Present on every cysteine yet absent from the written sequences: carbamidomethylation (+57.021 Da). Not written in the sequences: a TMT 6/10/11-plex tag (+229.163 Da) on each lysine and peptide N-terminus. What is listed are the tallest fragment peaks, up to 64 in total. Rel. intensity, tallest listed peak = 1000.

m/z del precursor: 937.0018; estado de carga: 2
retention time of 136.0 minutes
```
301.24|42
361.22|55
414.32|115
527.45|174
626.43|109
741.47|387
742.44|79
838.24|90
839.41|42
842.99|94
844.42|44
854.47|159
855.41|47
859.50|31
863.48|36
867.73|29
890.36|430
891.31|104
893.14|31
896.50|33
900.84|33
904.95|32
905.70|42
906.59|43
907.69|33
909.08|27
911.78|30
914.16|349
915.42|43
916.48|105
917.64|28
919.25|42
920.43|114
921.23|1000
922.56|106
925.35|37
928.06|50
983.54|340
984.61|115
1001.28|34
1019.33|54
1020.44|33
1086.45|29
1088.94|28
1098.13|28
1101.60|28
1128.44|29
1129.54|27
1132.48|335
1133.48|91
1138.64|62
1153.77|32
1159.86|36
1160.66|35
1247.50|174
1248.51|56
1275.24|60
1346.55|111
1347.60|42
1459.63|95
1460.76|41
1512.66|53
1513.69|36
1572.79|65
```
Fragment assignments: b1+ = 301.24, y3+ = 361.22, b2+ = 414.32, b3+ = 527.45, b4+ = 626.43, b5+ = 741.47, b5+ M+1 = 742.44, b6+ = 854.47, b6+ M+1 = 855.41, y8+ = 890.36, y8+ M+1 = 891.31, precursor-H2O++ = 928.06, b7+ = 983.54, b7+ M+1 = 984.61, y9+ = 1019.33, y9+ M+1 = 1020.44, y10+ = 1132.48, y10+ M+1 = 1133.48, y11+ = 1247.50, y11+ M+1 = 1248.51, y12+ = 1346.55, y12+ M+1 = 1347.60, y13+ = 1459.63, y13+ M+1 = 1460.76, b12+ = 1512.66, b12+ M+1 = 1513.69, y14+ = 1572.79
Peptide: AILVDLEPGT[Formyl]MDSVR
Estimated probability: 80%

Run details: Sample: Homo sapiens. Sample details: strain: OCI-AML3; material: cells. Cleavage enzyme: trypsin. The method of fragmentation was CID. Low-resolution MS/MS; allow 0.5 m/z on fragment masses.